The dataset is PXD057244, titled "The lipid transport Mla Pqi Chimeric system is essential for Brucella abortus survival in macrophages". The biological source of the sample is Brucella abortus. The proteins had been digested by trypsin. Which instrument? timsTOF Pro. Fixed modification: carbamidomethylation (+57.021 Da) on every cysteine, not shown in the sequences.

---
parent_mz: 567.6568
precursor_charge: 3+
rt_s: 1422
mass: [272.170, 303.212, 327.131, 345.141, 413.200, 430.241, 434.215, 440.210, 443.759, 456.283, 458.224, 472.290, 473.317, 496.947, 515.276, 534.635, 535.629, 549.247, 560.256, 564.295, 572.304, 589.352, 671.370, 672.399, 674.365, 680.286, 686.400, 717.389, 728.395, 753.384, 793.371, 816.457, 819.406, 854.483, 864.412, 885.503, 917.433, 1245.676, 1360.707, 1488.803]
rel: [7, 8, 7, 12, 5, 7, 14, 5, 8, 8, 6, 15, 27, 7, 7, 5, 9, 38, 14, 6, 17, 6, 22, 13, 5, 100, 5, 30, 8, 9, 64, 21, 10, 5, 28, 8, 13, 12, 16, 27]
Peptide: VLKDSAGITVEDVAKR
Match confidence: 0.99
Alternatives: none
Precursor error: +1.0 ppm
Protein: Glycine dehydrogenase (decarboxylating) (gcvP, P62920)
Location: 792-807
Organism: Brucella abortus
Observed mass: 1699.949 Da
Residues the ladder does not order: S5-G7, I8-T9, E11-D12, V13-A14, K15-R16
Interpreted peaks:
y2 303.212
b4 456.283
y4 473.317
y15+++ 534.635
b7 671.370
y6 717.389
y7 816.457
b9 885.503
y12 1245.676
y13 1360.707
y14 1488.803